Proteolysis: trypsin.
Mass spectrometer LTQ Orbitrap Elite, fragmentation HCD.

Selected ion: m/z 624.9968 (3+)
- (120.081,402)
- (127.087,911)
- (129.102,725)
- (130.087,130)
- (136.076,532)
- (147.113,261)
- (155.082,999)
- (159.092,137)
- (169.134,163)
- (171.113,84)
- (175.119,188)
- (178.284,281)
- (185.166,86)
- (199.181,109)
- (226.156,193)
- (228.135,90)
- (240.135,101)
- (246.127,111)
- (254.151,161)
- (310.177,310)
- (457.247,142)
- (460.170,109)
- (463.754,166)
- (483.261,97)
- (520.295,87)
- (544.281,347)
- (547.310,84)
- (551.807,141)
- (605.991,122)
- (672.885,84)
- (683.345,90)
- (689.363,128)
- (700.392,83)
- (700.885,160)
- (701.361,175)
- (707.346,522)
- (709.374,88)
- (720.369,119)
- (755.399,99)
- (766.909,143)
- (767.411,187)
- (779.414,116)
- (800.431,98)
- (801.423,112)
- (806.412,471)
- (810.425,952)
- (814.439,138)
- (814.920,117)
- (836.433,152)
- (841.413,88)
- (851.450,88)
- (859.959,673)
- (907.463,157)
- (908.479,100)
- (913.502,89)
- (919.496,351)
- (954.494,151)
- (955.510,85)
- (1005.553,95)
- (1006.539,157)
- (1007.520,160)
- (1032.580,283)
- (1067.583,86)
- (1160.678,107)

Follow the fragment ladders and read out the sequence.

Neutral precursor mass: 1871.969 Da, from m/z 624.9968 at charge 3+.

The y series goes from the C-terminus, and its starting value is water plus a proton (19.018):
y1 147.113: +128.095 = K
y2 310.177: +163.064 = Y
y3 457.247: +147.070 = F
y4 544.281: +87.034 = S
y5 707.346: +163.065 = Y
y6 806.412: +99.066 = V
y7 919.496: +113.084 = L/I
y8 1032.580: +113.084 = L/I
y9 1160.678: +128.098 = K
Between the last y ion and the whole peptide (MH+): 712.30 = a gap, left open

b series read N-terminus first; origin at a proton (1.007):
b2 155.082: +154.075 = a gap, perhaps G + P
b3 254.151: +99.069 = V
b 841.413: +587.262 = a gap, left open
b 954.494: +113.081 = L/I
b 1067.583: +113.089 = L/I

Given the precursor mass, the b ion at 254.151 and the y ion at 1160.678 break bonds that are 459.15 apart: a gap, left open

So far the sequence reads [154.075 Da]V[459.15 Da]KLLVYSFYK, with masses in place of the unread parts. L = Leu or Ile.

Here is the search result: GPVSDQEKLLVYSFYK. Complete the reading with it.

- GP: calculated 154.074, observed 154.075
- SDQE: calculated 459.160, observed 459.15
Calculated mass 1871.967 Da; observed 1871.969 Da.

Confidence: 0.99
Peak annotations: [(155.082, "b2"), (810.425, "y13++"), (127.087, "a2"), (129.102, "y1-H2O"), (859.959, "y14++"), (136.076, "Imm-Y"), (707.346, "y5"), (806.412, "y6"), (120.081, "Imm-F"), (919.496, "y7"), (544.281, "y4"), (310.177, "y2"), (1032.580, "y8"), (147.113, "y1"), (226.156, "a3"), (767.411, "y12++ 13C"), (254.151, "b3"), (700.885, "y11-NH3++"), (954.494, "b9"), (766.909, "y12++"), (457.247, "y3"), (130.087, "y1-NH3"), (605.991, "y15+++"), (801.423, "y13-H2O++"), (460.170, "SDQE internal"), (1160.678, "y9"), (908.479, "y15++"), (841.413, "b8"), (851.450, "y14-NH3++"), (1067.583, "b10"), (700.392, "y11-H2O++")]